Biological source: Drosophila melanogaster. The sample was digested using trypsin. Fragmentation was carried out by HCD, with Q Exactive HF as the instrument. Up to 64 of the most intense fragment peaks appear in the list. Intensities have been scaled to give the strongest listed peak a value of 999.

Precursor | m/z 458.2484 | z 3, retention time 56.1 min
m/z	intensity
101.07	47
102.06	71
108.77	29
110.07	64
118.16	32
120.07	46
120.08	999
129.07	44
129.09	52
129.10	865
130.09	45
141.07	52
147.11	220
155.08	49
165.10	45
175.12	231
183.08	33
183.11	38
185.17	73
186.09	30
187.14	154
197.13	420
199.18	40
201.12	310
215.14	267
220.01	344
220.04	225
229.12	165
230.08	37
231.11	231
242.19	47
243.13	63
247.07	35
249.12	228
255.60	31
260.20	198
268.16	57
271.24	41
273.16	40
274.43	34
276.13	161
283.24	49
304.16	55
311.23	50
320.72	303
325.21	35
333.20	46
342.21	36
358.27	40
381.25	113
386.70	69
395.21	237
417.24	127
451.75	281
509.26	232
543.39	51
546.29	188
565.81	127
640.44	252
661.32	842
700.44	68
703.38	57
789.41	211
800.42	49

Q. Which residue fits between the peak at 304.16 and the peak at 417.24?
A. gap=113.08; residue=leucine or isoleucine (L/I); residue mass=113.08

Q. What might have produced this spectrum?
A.
* ELLDLKDELER: 0.99

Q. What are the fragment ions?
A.
* 661.32 = y5
* 451.75 = y7++
* 215.14 = a2
* 395.21 = y6++
* 509.26 = y8++
* 175.12 = y1
* 789.41 = y6
* 546.29 = y4
* 417.24 = y3
* 565.81 = y9++
* 102.06 = a1
* 386.70 = y6-NH3++
* 243.13 = b2
* 304.16 = y2

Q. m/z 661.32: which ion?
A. Peak at m/z 661.32, assigned y5: the last 5 residues (DELER), charge 1+.

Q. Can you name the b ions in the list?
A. b2.

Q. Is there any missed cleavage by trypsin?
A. missed=1; after K6.

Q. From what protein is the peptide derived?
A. Mitochondrial ribosomal protein L48, isoform A (mRpL48, Q9VQ35), residues 161 to 171.